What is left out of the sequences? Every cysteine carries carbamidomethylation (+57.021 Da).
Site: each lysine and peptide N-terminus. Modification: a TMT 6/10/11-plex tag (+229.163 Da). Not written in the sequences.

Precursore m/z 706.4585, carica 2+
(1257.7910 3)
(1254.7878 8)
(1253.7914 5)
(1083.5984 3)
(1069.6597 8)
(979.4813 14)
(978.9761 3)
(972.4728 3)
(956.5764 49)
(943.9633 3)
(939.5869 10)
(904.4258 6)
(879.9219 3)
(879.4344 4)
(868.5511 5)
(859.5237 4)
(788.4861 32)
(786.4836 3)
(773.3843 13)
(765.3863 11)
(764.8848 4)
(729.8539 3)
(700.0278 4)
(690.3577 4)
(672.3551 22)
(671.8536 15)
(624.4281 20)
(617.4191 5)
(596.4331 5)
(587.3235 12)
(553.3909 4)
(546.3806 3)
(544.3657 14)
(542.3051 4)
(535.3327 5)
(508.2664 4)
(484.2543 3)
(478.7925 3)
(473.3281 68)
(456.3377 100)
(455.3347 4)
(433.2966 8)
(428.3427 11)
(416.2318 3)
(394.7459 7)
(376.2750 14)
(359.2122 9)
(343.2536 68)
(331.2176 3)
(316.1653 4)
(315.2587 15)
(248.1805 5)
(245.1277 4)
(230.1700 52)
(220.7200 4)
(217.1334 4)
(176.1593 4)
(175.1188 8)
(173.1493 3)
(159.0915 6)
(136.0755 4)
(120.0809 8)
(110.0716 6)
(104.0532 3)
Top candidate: LLPAPFAPK
Estimated probability: 0.99
Also possible: none close
Mods: only the fixed ones
Calculated monoisotopic mass: 1410.9005 Da
Share of listed intensity explained: 69%
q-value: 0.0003
Residues the ladder does not order: P5-F6
Fragment annotation: {"y1 +K": 376.2750, "y2 +P": 473.3281, "y3 +A": 544.3657, "y5 +PF": 788.4861, "y5(2+)": 394.7459, "y6 +A": 859.5237, "y7 +P": 956.5764, "y7(2+)": 478.7925, "y8 +L": 1069.6597, "y8(2+)": 535.3327, "b1 +L": 343.2536, "b2 +L": 456.3377, "b3 +P": 553.3909, "b4 +A": 624.4281, "b6 +PF": 868.5511, "b7 +A": 939.5869, "a1": 315.2587, "a2": 428.3427, "a4": 596.4331, "PF-CO internal": 217.1334, "PF internal": 245.1277, "APF internal": 316.1653, "PAPFA internal": 484.2543, "imm(F)": 120.0809, "cleaved tag": 230.1700}

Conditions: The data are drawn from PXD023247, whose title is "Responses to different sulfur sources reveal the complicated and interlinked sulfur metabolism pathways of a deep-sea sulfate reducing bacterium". This one is from Oceanidesulfovibrio marinus. The sample: run type: fraction series; strain: CS1; material: cells. enzyme=trypsin. Spectra were recorded on Q Exactive Plus using HCD fragmentation.